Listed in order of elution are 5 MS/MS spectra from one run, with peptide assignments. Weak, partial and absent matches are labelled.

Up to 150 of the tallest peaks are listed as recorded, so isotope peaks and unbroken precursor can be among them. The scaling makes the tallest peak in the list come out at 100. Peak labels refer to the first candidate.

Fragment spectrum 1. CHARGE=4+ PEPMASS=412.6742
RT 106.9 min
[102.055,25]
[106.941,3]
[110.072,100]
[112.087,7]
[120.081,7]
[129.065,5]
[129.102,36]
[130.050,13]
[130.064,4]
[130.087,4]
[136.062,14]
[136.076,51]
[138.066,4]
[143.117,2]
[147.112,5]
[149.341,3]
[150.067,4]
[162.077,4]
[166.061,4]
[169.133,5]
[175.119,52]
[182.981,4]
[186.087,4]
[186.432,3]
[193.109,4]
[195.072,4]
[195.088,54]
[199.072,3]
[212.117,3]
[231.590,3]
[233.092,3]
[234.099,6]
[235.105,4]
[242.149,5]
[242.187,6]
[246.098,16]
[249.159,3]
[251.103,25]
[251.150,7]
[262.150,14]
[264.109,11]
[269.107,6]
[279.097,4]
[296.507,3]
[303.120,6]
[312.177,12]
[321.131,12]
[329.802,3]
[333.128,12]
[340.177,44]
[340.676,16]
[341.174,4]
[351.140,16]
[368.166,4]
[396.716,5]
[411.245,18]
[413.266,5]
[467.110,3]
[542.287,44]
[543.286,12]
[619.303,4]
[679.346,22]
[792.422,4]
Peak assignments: y1+ +R at 175.119, y2+ +H at 312.177, y4+ +MV at 542.287, y5+ +H at 679.346, y5++ at 340.177, y6+ +L at 792.422, y6++ at 396.716, b2+ +HG at 195.088, b3-H3PO4+ at 264.109, b4-H3PO4+ at 351.140, DY-CO internal at 251.103, LH internal at 251.150, HM internal at 269.107, DY internal at 279.097, Imm-E at 102.055, Imm-H at 110.072, Imm-R-NH3 at 112.087, Imm-Y at 136.076, y5++ M+1 at 340.676, y5++ M+2 at 341.174, y4+ M+1 at 543.286
Peptide: HGS(ph)SEDYLHMVHR (55%); HGSS(ph)EDYLHMVHR (30%); HGSSEDY(ph)LHMVHR (10%)
The doubt is over which residue is modified.
Organism: Homo sapiens

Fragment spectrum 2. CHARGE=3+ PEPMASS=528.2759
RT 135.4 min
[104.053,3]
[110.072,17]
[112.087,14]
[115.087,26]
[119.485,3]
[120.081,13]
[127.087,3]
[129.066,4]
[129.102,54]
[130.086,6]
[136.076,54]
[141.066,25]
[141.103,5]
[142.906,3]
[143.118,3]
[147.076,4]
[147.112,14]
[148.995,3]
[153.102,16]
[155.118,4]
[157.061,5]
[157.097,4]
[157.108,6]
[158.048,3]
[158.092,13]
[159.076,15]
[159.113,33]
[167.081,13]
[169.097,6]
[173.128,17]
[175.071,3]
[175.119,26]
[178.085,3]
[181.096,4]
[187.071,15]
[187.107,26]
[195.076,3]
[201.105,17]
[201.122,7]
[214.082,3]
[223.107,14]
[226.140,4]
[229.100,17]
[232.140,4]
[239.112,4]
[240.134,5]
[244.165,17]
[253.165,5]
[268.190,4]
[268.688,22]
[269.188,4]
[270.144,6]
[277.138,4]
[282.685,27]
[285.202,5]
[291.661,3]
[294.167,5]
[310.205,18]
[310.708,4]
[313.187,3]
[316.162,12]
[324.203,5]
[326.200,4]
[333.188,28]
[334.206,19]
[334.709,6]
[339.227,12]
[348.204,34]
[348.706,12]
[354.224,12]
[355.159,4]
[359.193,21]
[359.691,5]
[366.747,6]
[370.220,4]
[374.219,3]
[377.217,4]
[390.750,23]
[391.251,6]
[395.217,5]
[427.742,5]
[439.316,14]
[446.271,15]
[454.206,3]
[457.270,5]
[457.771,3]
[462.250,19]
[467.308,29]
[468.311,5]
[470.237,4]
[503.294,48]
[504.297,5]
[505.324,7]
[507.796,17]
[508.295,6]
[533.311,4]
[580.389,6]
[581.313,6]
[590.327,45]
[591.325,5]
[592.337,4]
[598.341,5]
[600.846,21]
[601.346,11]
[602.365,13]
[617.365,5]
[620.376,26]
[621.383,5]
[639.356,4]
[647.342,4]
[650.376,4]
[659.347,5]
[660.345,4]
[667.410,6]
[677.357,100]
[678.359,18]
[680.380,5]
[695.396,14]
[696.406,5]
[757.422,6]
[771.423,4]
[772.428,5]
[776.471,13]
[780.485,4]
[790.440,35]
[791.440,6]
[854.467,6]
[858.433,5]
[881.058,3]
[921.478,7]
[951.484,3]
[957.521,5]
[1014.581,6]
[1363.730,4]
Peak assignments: y1+ +R at 175.119, y2+ +G at 232.140, y3+ +T at 333.188, y4+ +L at 446.271, y5+ +G at 503.294, y6+ +S at 590.327, y7+ +S at 677.357, y8+ +L at 790.440, y9+ +M at 921.478, b2+ +RK at 285.202, y1-H2O+ at 157.108, y1-NH3+ at 158.092, y3-NH3+ at 316.162, y7-H2O+ at 659.347, y8-H2O+ at 772.428, b3-H3PO4+ at 354.224, b4-H3PO4+ at 467.308, b5-H3PO4++ at 282.685, b6-H3PO4+ at 695.396, b6-H3PO4++ at 348.204, SGLT internal at 359.193, Imm-M at 104.053, Imm-R-NH3 at 112.087, b6-H3PO4++ M+1 at 348.706, b4-H3PO4+ M+1 at 468.311, y5+ M+1 at 504.297, y6+ M+1 at 591.325, y7-H2O+ M+1 at 660.345, y7+ M+1 at 678.359, b6-H3PO4+ M+1 at 696.406, y8+ M+1 at 791.440
Peptide: RKS(ph)LPMLSSGLTGR (99%)
Bond coverage: 10 of 13 | Organism: Homo sapiens | Order not fixed by the main ion series: R1-K2, S3-P5

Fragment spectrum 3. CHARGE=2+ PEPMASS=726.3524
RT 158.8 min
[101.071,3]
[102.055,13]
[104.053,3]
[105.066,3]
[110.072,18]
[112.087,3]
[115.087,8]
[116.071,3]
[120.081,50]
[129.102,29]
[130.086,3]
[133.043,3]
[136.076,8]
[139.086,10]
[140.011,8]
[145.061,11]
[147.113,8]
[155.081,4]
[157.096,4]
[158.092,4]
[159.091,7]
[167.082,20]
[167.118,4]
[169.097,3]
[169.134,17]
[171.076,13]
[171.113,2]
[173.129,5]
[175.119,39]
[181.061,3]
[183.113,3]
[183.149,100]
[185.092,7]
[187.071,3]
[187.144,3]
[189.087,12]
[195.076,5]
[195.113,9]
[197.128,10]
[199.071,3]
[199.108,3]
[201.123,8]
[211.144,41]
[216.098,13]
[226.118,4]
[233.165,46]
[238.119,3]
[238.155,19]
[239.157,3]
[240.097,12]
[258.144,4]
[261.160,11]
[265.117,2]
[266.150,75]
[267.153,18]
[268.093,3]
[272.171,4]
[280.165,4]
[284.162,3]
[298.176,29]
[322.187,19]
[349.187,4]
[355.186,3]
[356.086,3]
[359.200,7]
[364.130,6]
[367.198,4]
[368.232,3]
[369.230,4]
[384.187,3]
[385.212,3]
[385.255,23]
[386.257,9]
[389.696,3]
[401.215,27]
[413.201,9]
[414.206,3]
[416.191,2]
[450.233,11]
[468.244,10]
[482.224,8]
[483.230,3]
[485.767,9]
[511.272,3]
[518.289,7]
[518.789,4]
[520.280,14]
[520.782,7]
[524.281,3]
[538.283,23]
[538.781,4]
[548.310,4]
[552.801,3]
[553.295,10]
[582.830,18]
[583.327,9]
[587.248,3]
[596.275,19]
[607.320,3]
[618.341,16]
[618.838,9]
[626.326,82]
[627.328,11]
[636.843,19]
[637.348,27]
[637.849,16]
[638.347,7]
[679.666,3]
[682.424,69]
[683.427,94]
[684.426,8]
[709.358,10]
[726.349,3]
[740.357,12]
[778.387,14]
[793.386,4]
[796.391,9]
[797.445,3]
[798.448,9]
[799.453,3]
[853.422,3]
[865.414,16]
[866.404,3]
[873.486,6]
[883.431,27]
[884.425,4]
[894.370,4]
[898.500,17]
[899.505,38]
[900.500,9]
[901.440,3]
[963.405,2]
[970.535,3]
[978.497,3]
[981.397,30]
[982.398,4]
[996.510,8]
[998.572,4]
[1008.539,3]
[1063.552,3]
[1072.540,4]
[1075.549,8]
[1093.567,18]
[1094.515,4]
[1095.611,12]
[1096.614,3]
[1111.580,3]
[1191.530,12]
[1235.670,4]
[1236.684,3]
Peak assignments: y1+ +R at 175.119, y3+ +PE at 401.215, y5+ +PQ at 626.326, y7+ +ST(ph) at 894.370, y8+ +S at 981.397, y10+ +PI at 1191.530, y10++ at 596.275, b2+ +FL at 261.160, y1-NH3+ at 158.092, y3-NH3+ at 384.187, y6-H3PO4+ at 709.358, y6-H3PO4++ at 355.186, y7-H3PO4+ at 796.391, y8-H3PO4+ at 883.431, y9-H3PO4+ at 996.510, y10-H3PO4+ at 1093.567, a2+ at 233.165, precursor++ at 726.349, PIS-H2O internal at 280.165, PIS internal at 298.176, SST(ph) internal at 356.086, Imm-Q at 101.071, Imm-E at 102.055, Imm-R-NH3 at 112.087, Imm-F at 120.081, y5+ M+1 at 627.328, y8+ M+1 at 982.398
Peptide: FLPISST(ph)PQPER (80%); FLPISS(ph)TPQPER (15%)
The doubt is over which residue is modified.
Organism: Homo sapiens

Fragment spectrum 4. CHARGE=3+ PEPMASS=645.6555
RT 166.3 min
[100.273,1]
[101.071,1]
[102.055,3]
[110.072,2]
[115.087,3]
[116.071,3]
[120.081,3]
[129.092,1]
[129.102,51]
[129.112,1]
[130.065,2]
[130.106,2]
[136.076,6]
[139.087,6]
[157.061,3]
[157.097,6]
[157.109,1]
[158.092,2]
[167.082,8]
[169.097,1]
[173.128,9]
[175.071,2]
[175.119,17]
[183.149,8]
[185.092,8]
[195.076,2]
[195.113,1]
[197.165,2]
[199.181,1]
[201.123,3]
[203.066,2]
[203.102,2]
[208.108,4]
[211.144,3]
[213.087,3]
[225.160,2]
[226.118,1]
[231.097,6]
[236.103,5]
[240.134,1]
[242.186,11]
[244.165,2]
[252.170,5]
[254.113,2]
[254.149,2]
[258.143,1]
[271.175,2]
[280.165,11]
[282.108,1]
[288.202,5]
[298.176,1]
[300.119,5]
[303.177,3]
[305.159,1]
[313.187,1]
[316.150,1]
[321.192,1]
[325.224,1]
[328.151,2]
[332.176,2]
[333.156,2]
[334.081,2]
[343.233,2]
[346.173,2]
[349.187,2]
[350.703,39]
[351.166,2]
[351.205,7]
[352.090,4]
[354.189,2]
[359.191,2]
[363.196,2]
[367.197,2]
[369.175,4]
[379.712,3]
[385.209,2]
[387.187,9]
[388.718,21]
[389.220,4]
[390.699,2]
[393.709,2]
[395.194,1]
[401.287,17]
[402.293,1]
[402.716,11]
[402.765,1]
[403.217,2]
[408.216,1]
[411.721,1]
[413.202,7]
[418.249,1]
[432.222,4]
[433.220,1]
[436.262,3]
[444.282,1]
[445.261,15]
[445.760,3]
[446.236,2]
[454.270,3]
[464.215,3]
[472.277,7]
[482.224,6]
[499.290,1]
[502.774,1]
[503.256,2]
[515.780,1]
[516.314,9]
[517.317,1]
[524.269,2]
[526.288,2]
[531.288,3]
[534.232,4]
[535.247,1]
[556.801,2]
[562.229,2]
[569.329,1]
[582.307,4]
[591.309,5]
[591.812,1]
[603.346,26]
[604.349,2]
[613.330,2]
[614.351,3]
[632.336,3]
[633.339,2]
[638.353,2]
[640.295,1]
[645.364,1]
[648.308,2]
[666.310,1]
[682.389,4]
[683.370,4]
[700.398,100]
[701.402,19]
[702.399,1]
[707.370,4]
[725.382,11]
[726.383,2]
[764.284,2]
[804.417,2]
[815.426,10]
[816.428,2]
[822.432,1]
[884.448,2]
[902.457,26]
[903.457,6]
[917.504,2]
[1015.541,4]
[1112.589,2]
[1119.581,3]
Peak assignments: y1+ +R at 175.119, y2+ +I at 288.202, y3+ +I at 401.287, y4+ +D at 516.314, y5+ +S at 603.346, y6+ +P at 700.398, y6++ at 350.703, y7+ +D at 815.426, y7++ at 408.216, y8+ +S at 902.457, y9+ +L at 1015.541, y10+ +P at 1112.589, y10++ at 556.801, y11++ +S(ph) at 640.295, b2+ +IK at 242.186, b3+ +T at 343.233, b4+ +E at 472.277, b5+ +P at 569.329, y1-H2O+ at 157.109, y1-NH3+ at 158.092, y2-NH3+ at 271.175, y4-NH3+ at 499.290, y6-H2O+ at 682.389, y6-NH3+ at 683.370, y8-H2O+ at 884.448, y11-H3PO4++ at 591.309, b2-NH3+ at 225.160, b3-H2O+ at 325.224, b4-H2O+ at 454.270, b6-H2O+ at 638.353, b7-H3PO4+ at 725.382, b7-H3PO4++ at 363.196, b8-H3PO4+ at 822.432, b8-H3PO4++ at 411.721, a4+ at 444.282, PS-CO internal at 157.097, PS-H2O internal at 167.082, LS-CO internal at 173.128, SD-CO internal at 175.071, PL-CO internal at 183.149, PS internal at 185.092, LS internal at 201.123, SD internal at 203.066, TE-CO internal at 203.102, PL internal at 211.144, DP internal at 213.087, TE internal at 231.097, PLS-H2O internal at 280.165, SDP-H2O internal at 282.108, PLS internal at 298.176, SDP internal at 300.119, LSD internal at 316.150, TEP internal at 328.151, PSS(ph)-H2O internal at 334.081, PSS(ph) internal at 352.090, KTE internal at 359.191, PLSD internal at 413.202, PSDII internal at 526.288, PSS(ph)PL internal at 562.229, Imm-E at 102.055, Imm-R at 129.112, y6++ M+1 at 351.205, y3+ M+1 at 402.293, y4+ M+1 at 517.317, y11-H3PO4++ M+1 at 591.812, y5+ M+1 at 604.349, y6+ M+1 at 701.402, y6+ M+2 at 702.399, b7-H3PO4+ M+1 at 726.383, y7+ M+1 at 816.428, y8+ M+1 at 903.457
Peptide: IKTEPSS(ph)PLSDPSDIIR (90%); IKTEPS(ph)SPLSDPSDIIR (10%)
The doubt is over which residue is modified.
Bond coverage: 15 of 16 | Organism: Homo sapiens | Order not fixed by the main ion series: I1-K2

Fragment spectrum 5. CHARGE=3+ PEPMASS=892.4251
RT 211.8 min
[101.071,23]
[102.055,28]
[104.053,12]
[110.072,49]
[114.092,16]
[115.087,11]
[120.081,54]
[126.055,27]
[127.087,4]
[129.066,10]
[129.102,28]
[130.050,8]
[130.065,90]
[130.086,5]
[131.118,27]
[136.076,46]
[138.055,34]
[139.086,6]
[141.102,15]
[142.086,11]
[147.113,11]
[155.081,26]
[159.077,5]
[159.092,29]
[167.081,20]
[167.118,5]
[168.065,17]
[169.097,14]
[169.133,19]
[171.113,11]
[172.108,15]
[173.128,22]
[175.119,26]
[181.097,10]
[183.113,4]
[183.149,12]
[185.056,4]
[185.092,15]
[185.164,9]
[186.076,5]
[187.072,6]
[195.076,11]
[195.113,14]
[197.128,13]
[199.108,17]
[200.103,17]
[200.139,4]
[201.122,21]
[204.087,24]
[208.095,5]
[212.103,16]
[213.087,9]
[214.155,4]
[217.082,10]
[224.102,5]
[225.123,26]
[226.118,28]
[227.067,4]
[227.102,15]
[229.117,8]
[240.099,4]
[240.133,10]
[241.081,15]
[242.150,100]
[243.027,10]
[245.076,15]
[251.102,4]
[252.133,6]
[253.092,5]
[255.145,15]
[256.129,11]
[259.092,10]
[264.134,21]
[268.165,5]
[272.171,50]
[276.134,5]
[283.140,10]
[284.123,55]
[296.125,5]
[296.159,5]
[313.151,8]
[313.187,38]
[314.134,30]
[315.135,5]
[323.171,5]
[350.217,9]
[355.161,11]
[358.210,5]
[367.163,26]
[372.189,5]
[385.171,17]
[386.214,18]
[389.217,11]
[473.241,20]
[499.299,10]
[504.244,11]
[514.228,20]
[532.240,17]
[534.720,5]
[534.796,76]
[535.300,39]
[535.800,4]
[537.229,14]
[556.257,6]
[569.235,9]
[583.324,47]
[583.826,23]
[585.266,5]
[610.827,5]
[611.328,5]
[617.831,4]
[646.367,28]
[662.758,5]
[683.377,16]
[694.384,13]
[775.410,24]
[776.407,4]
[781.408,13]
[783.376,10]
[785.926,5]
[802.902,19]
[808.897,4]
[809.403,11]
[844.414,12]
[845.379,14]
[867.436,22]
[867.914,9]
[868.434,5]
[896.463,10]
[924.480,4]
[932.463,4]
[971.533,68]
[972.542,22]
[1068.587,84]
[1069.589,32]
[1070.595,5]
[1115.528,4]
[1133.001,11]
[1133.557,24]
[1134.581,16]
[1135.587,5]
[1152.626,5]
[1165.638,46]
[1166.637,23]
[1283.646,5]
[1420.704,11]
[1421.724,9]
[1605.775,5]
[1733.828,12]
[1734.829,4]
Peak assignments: y1+ +R at 175.119, y2+ +P at 272.171, y3+ +N at 386.214, y4+ +L at 499.299, y5+ +F at 646.367, y6+ +E at 775.410, y8+ +PV at 971.533, y9+ +P at 1068.587, y9++ at 534.796, y10+ +P at 1165.638, y10++ at 583.324, b2+ +IQ at 242.150, b3+ +A at 313.187, b8+ at 844.414, y2-NH3+ at 255.145, y11-H3PO4++ at 617.831, y15-H3PO4++ at 867.436, b2-NH3+ at 225.123, b3-NH3+ at 296.159, a2+ at 214.155, APG internal at 226.118, PGE internal at 284.123, PTD-H2O internal at 296.125, PTD internal at 314.134, APGE internal at 355.161, PGET internal at 385.171, PVEF internal at 473.241, EFLN internal at 504.244, PGETF internal at 532.240, PPVEFL internal at 683.377, Imm-Q at 101.071, Imm-E at 102.055, Imm-F at 120.081, Imm-W at 159.092, PTD internal M+1 at 315.135, y9++ M+1 at 535.300, y9++ M+2 at 535.800, y10++ M+1 at 583.826, y6+ M+1 at 776.407, y8+ M+1 at 972.542, y9+ M+1 at 1069.589, y9+ M+2 at 1070.595, y10+ M+1 at 1166.637
Peptide: IQAPGETFPTDWS(ph)PPPVEFLNPR (85%); IQAPGETFPT(ph)DWSPPPVEFLNPR (15%)
The doubt is over which residue is modified.
Bond coverage: 12 of 22 | Organism: Homo sapiens | Order not fixed by the main ion series: I1-Q2, P4-F8, P9-S13, P16-V17

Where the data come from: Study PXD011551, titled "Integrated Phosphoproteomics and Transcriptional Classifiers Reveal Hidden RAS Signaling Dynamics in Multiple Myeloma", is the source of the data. organism=Homo sapiens. Conditions of this sample: health: multiple myeloma; strain: AMO-1; extract: phosphopeptide enrichment (Fe3+-IMAC). The proteins were cleaved with trypsin. Spectra from Q Exactive Plus, fragmentation method HCD.